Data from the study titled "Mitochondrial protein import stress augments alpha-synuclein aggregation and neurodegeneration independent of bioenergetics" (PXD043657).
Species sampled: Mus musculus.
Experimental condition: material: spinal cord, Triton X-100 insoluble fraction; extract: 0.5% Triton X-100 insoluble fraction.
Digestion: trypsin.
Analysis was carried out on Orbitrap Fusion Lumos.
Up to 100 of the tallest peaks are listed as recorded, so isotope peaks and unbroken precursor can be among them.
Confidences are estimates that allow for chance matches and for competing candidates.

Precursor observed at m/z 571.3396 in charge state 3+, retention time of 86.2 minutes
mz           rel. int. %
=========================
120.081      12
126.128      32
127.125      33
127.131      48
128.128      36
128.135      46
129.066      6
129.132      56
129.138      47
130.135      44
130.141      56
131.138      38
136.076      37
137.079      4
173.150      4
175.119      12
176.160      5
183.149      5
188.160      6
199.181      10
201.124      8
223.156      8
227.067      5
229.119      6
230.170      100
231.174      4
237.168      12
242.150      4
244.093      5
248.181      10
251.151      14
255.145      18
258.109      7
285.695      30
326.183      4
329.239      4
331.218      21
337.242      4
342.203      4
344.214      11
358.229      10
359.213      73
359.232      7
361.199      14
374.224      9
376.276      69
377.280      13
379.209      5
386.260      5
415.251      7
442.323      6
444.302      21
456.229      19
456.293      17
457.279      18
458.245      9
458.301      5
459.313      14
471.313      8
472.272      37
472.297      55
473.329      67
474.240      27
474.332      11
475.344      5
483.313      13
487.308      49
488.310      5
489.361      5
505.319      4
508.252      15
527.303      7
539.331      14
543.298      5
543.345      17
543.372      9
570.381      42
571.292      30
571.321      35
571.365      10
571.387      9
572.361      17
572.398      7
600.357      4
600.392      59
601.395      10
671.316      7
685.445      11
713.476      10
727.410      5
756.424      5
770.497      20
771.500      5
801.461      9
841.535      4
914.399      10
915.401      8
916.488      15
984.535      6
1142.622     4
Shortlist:
1) [TMT6plex]-SGIIIGAEGDPPK[TMT6plex] | 0.99
Molecular formula: C71[13C]8H132N16[15N]2O23; Monoisotopic mass: 1710.9922 Da; Intensity explained: 52%; Cleavages seen: 9 of 12
Explained peaks: reporter = 126.128, reporter = 127.125, reporter = 127.131, reporter = 128.128, reporter = 128.135, reporter = 129.132, reporter = 129.138, reporter = 130.135, reporter = 130.141, reporter = 131.138, tag ion = 230.170, tag ion 13C = 231.174, y2^2+ = 237.168, IGA internal = 242.150, GAE internal = 258.109, y3^2+ = 285.695, b2 = 374.224, y1 = 376.276, y1 13C = 377.280, a3 = 459.313, y2 = 473.329, y2 13C = 474.332, b3 = 487.308, b3 13C = 488.310, a4 = 572.398, b4 = 600.392, b4 13C = 601.395, b5 = 713.476, b6 = 770.497, b6 13C = 771.500, b7 = 841.535, b10 = 1142.622